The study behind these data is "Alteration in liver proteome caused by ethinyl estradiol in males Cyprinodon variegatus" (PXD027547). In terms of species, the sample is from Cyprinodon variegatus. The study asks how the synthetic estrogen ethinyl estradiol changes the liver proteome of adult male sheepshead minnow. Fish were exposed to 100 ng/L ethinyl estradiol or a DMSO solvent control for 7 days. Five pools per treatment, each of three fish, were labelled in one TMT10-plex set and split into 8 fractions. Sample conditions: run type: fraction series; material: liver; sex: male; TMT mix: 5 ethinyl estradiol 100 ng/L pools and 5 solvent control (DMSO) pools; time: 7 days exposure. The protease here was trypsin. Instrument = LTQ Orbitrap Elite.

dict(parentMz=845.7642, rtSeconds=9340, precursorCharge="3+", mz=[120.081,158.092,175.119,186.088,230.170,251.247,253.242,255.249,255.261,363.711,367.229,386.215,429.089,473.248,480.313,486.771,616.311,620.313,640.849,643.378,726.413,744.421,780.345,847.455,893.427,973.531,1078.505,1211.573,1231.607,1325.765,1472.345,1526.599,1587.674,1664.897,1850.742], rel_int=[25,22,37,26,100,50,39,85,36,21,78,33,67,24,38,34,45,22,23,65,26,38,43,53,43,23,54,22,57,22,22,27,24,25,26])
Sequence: (+229.16)-HLYTLDSGDIINALC(+57.02)FSPNR (very strong)
PTMs: a TMT 6/10/11-plex tag on the N-terminus and carbamidomethylation on C15 | Monoisotopic mass: 2534.2790 Da | Precursor mass error: -3.3 ppm | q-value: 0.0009 | Neutral mass: 2534.271 Da | Order not fixed by the main ion series: L5-D6, S7-D9, N12-A13, P18-N19
Ion assignments: {"120.081": "imm F", "158.092": "y1-17", "175.119": "y1", "186.088": "int. NA", "230.170": "tag ion", "363.711": "b4-18(2+)", "367.229": "b1", "386.215": "y3", "473.248": "y4", "480.313": "b2", "486.771": "b6(2+)", "616.311": "b9(2+)", "620.313": "y5", "643.378": "b3", "726.413": "b4-18", "744.421": "b4", "780.345": "y6", "893.427": "y7", "1078.505": "y9", "1231.607": "b9"}